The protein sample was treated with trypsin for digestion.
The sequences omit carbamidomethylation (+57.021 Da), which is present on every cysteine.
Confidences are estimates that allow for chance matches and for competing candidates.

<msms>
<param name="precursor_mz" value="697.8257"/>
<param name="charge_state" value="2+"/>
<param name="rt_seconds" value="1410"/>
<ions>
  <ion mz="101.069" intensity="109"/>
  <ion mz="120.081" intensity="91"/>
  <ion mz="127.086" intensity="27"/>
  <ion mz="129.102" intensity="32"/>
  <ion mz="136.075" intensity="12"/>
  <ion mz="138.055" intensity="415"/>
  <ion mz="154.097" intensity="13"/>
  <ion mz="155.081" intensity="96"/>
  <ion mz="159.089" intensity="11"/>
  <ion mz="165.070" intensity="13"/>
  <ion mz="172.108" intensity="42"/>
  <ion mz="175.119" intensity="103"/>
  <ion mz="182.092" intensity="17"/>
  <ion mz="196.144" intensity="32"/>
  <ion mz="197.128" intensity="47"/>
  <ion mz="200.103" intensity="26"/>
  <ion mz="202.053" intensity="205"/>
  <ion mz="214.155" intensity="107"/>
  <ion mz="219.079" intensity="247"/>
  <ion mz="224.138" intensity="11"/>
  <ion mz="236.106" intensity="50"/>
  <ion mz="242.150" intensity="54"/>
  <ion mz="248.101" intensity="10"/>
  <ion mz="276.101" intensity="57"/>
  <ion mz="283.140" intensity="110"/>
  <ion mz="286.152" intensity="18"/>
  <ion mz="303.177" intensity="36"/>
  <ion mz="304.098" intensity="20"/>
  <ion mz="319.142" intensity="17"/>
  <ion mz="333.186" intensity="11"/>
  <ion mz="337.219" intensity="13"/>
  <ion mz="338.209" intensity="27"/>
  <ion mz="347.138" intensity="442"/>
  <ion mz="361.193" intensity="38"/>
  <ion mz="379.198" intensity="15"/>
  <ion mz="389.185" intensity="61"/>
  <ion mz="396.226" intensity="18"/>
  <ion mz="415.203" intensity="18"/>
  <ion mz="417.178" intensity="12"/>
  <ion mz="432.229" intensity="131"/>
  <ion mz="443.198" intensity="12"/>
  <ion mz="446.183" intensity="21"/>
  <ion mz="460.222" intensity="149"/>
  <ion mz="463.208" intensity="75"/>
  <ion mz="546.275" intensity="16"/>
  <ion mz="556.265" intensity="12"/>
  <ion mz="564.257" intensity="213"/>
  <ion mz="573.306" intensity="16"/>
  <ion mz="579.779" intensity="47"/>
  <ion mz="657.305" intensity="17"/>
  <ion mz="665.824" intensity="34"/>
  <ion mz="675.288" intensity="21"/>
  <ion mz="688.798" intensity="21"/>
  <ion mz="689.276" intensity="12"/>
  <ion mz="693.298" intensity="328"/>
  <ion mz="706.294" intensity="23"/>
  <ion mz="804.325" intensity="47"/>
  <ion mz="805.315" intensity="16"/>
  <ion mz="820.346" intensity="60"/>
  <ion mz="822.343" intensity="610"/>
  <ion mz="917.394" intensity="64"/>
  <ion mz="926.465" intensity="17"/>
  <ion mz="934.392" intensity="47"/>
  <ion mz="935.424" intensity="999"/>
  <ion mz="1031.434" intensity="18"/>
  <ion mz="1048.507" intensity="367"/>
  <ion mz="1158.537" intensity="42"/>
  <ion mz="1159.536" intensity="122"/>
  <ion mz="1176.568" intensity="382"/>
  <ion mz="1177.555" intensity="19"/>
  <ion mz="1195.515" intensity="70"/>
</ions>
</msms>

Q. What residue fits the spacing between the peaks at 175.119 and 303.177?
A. Gap 128.058: glutamine (Q), residue mass 128.059.

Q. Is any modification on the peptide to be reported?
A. Yes; oxidation on M2.

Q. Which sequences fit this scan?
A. AM[+15.9949]QILEETCQR, 0.99

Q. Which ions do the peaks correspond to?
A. 101.07 is imm. Q, 155.08 is b2-CH4SO, 175.12 is y1, 214.16 is int(QI-CO), 219.08 is b2, 242.15 is int(QI), 276.10 is int(M[+15.9949]Q), 283.14 is b3-CH4SO, 286.15 is y2-NH3, 303.18 is y2, 319.14 is a3, 347.14 is b3, 389.19 is int(M[+15.9949]QI), 396.23 is b4-CH4SO, 432.23 is a4, 443.20 is b4-NH3, 446.18 is y3-NH3, 460.22 is b4, 463.21 is y3, 564.26 is y4, 573.31 is b5, 579.78 is y9-H2O^2, 665.82 is parent-CH4SO^2, 675.29 is y5-H2O, 693.30 is y5, 804.33 is y6-H2O, 805.32 is y6-NH3, 822.34 is y6, 935.42 is y7, 1048.51 is y8, 1159.54 is y9-NH3, 1176.57 is y9

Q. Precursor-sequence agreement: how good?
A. Against the calculated m/z of 697.8238, the error is +2.8 ppm.

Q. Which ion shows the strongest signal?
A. m/z 935.424 represents y7, namely the last 7 residues (LEETCQR), charge 1+.

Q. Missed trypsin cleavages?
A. No missed sites.

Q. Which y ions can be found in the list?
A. y1, y2, y3, y4, y5, y6, y7, y8 and y9.